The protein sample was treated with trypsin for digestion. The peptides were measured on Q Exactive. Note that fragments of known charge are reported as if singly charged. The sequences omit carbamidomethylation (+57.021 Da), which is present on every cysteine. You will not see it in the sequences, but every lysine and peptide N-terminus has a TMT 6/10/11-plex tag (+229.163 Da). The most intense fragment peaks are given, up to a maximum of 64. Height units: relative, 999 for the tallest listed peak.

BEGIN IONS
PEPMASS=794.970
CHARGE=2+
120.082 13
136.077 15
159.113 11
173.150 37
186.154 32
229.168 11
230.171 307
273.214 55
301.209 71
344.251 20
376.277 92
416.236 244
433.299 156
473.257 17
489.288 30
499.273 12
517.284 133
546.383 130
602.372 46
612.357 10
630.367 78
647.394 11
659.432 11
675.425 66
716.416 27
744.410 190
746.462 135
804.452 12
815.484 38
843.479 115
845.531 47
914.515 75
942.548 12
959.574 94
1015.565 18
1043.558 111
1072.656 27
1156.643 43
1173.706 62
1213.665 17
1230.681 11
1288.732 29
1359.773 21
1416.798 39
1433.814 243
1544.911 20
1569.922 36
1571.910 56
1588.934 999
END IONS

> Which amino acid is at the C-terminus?
K (lysine).

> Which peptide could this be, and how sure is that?
ADTINVAELGK (99%)

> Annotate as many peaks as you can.
y1 at 376.277 | y2 at 433.299 | y3 at 546.383 | y4 at 675.425 | y5 at 746.462 | y6 at 845.531 | y7 at 959.574 | y8 at 1072.656 | y9 at 1173.706 | y10 at 1288.732 | b1 at 301.209 | b2 at 416.236 | b3 at 517.284 | b4 at 630.367 | b5 at 744.410 | b6 at 843.479 | b7 at 914.515 | b8 at 1043.558 | b9 at 1156.643 | b10 at 1213.665 | y7-NH3 at 942.548 | b3-H2O at 499.273 | b4-H2O at 612.357 | a1 at 273.214 | a3 at 489.288 | a4 at 602.372 | a5 at 716.416 | a6 at 815.484 | a8 at 1015.565 | precursor at 1588.934 | intact tag at 230.171

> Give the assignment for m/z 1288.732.
m/z 1288.732 = y10; the last 10 residues (DTINVAELGK), charge 1+.

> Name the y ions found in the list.
y1, y2, y3, y4, y5, y6, y7, y8, y9 and y10.

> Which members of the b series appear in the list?
b1, b2, b3, b4, b5, b6, b7, b8, b9 and b10.

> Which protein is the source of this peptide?
ABC-type transporter, periplasmic component: FeTfamily (H16_A0759, Q0KDL4), residues 320 to 330.